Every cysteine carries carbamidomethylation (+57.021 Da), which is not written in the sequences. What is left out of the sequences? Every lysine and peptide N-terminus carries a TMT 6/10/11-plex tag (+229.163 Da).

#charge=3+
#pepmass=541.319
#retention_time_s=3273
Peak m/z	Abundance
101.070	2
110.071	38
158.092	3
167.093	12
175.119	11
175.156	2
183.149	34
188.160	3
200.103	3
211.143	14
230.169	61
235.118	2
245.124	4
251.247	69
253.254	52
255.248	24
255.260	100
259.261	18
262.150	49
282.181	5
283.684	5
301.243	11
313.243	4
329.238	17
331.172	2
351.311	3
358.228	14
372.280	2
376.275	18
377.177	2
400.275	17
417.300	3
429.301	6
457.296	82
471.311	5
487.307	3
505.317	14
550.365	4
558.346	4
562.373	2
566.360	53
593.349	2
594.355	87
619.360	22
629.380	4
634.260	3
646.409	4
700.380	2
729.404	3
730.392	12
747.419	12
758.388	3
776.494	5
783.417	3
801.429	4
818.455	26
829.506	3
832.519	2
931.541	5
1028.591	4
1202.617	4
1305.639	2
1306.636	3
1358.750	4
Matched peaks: y(1) 376.28, y(2) 505.32, y(3) 619.36, y(4) 747.42, y(5) 818.46, y(6) 931.54, y(7) 1028.59, b(1) 329.24, b(2) 400.28, b(3) 457.30, b(4) 594.36, y(2)-H2O 487.31, y(4)-H2O 729.40, y(4)-NH3 730.39, y(5)-NH3 801.43, a(1) 301.24, a(2) 372.28, a(3) 429.30, a(4) 566.36, int PLA 282.18, Imm-Q 101.07, Imm-H 110.07, cleaved tag 230.17
ID: VAGHPLAQNEK (prob. 0.99)
Monoisotopic mass: 1620.9353 Da | Explained intensity: 51% | Bonds covered: 10 of 10 | Neutral mass: 1620.935 Da

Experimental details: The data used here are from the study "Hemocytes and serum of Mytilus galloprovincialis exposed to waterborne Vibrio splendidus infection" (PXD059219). The sample material stems from Mytilus galloprovincialis. Protein cleavage by trypsin. Analysis was carried out on LTQ Orbitrap Elite.